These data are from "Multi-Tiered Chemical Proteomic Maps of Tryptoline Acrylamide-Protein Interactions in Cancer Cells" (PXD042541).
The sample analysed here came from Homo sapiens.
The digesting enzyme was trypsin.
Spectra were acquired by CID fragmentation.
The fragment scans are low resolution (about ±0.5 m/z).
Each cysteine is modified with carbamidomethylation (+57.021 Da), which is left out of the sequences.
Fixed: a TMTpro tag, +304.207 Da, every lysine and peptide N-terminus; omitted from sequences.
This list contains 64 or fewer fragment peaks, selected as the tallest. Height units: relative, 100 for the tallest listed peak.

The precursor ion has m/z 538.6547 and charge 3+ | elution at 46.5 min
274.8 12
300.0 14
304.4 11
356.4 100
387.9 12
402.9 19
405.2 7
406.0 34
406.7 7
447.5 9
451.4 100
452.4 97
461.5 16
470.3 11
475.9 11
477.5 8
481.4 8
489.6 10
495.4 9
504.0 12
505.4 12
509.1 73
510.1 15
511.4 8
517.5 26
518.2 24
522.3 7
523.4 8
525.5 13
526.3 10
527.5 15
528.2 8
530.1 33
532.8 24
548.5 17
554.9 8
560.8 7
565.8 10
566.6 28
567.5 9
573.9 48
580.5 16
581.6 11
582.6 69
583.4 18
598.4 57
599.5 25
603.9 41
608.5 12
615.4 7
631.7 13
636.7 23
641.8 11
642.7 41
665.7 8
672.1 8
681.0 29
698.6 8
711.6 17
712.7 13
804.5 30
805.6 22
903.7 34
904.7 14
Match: SSEPVVIM(+15.99)K 95%
Chemical formula: C59[13C]14H126N12[15N]4O21S; Calculated monoisotopic mass: 1612.9355 Da; Precursor error: +4.2 ppm; Bond coverage: 5 of 8; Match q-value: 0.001; Species: Homo sapiens
Identified fragments: 451.4 is y1, 598.4 is y2, 300.0 is y2²⁺, 711.6 is y3, 356.4 is y3²⁺, 406.0 is y4²⁺, 504.0 is y6²⁺, 608.5 is b3, 804.5 is b5, 402.9 is b5²⁺, 903.7 is b6, 509.1 is b7²⁺, 582.6 is b8²⁺, 580.5 is a3 or y2-H2O, 532.8 is parent-H2O³⁺, 599.5 is y2 iso1, 904.7 is b6 iso1